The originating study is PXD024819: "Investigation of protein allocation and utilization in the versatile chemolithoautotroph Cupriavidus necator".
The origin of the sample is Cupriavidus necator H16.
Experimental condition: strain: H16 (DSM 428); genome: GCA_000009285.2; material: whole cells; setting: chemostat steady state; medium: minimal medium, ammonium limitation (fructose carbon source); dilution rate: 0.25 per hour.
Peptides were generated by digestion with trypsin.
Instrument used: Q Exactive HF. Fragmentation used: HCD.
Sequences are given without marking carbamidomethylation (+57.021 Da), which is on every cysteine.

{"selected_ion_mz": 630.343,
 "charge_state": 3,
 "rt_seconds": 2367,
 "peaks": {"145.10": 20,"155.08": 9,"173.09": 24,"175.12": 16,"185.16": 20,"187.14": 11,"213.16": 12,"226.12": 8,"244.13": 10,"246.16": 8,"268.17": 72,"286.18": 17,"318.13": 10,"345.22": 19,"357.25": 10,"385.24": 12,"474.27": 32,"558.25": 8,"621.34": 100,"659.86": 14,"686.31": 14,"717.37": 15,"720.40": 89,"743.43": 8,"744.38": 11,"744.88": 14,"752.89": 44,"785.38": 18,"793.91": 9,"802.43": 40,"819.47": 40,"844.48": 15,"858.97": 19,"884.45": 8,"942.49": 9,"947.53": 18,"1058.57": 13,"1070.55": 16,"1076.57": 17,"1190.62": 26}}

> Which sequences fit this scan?
ATLVADKNEQVVFEVAR
Match probability: 99%

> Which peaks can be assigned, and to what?
| m/z | ion |
|---|---|
| 145.10 | a2 |
| 155.08 | b2-H2O |
| 173.09 | b2 |
| 175.12 | y1 |
| 185.16 | int. LV-CO |
| 213.16 | int. LV |
| 244.13 | int. DK |
| 246.16 | y2 |
| 268.17 | b3-H2O |
| 286.18 | b3 |
| 345.22 | y3 |
| 385.24 | b4 |
| 474.27 | y4 |
| 621.34 | y5 |
| 659.86 | y11++ |
| 717.37 | y12++ |
| 720.40 | y6 |
| 744.38 | y13-NH3++ |
| 744.88 | y13-NH3++ M+1 |
| 752.89 | y13++ |
| 793.91 | y14-NH3++ |
| 802.43 | y14++ |
| 819.47 | y7 |
| 858.97 | y15++ |
| 942.49 | b9 |
| 947.53 | y8 |
| 1058.57 | y9-H2O |
| 1070.55 | b10 |
| 1076.57 | y9 |
| 1190.62 | y10 |
Probable co-eluting peptide: TTDVTGSIELPK [z=2] - b3 318.13, y3 357.25, y7 743.43, y8 844.48